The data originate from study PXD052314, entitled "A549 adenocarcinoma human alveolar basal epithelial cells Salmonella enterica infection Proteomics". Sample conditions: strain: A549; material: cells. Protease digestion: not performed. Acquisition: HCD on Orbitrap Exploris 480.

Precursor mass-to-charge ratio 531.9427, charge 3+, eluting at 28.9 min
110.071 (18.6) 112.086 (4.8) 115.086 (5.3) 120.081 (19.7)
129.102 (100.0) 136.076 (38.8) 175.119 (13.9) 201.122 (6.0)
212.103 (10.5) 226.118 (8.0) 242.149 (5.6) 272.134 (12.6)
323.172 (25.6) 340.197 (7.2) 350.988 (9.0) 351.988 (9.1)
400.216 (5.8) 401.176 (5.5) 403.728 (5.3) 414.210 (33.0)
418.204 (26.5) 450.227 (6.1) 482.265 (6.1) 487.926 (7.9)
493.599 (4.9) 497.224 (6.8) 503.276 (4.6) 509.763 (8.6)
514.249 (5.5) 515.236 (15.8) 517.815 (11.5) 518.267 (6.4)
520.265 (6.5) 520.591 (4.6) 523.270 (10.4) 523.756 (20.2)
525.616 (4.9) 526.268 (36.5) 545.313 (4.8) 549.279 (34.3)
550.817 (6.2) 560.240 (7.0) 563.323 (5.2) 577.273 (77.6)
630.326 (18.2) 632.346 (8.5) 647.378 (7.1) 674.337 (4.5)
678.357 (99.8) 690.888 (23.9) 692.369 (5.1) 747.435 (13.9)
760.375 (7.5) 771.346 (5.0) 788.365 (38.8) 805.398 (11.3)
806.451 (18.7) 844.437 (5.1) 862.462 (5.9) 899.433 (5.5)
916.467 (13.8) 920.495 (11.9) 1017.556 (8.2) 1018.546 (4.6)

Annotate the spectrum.
112.09 Imm-R-NH3, 120.08 Imm-F, 136.08 Imm-Y, 212.10 int. PN, 242.15 int. IQ, 272.13 y2-H2O, 340.20 int. PNK, 401.18 y3-NH3, 403.73 y6++, 414.21 b3, 418.20 y3, 450.23 b7-NH3++, 523.27 b8-H2O++, 523.76 b8-NH3++, 526.27 precursor-NH3+++, 549.28 a4, 560.24 b4-NH3, 577.27 b4, 678.36 y5, 760.38 a6, 771.35 b6-NH3, 788.37 b6, 806.45 y6, 899.43 b7-NH3, 916.47 b7, 920.50 y7, 1017.56 y8

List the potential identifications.
1) REQYPNKFIQRD 99%

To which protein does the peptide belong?
Cytosolic purine 5'-nucleotidase (NT5C2, P49902, Homo sapiens), residues 134 to 145.

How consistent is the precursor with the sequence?
Since the calculated m/z is 531.9426, the error works out to +0.2 ppm.

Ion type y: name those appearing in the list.
y3, y5, y6, y7 and y8.